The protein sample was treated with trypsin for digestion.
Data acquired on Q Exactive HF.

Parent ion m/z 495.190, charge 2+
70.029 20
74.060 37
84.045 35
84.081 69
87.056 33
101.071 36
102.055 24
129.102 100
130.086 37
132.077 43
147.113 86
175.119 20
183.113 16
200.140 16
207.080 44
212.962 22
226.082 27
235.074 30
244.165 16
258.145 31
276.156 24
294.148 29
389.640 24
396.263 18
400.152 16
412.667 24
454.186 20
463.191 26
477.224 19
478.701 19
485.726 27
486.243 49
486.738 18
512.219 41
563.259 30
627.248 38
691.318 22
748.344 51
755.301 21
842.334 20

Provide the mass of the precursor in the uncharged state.
First m/z − 1.00728, then × 2: 988.365 Da.

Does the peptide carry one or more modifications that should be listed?
Yes; oxidation on M1 and oxidation on M7.

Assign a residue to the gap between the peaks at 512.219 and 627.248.
Gap of 115.029 observed, consistent with residue mass 115.027 for aspartate (D).

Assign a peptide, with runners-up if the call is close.
1) M(ox)SQDSMM(ox)K (strong, 95%)

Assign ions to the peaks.
mz,ion
84.045,immonium Q-NH3
84.081,immonium K-NH3
101.071,immonium Q
129.102,y1-H2O
130.086,y1-NH3
147.113,y1
207.080,a2
235.074,b2
294.148,y2
412.667,y7-H2O²⁺
463.191,precursor-CH4SO²⁺
512.219,y4
627.248,y5
755.301,y6
842.334,y7

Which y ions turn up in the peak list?
y1, y2, y4, y5, y6 and y7.

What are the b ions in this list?
b2.

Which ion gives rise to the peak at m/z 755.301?
The peak at m/z 755.301 belongs to y6, i.e. the last 6 residues (QDSMMK), charge 1+.

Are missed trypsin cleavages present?
None were missed.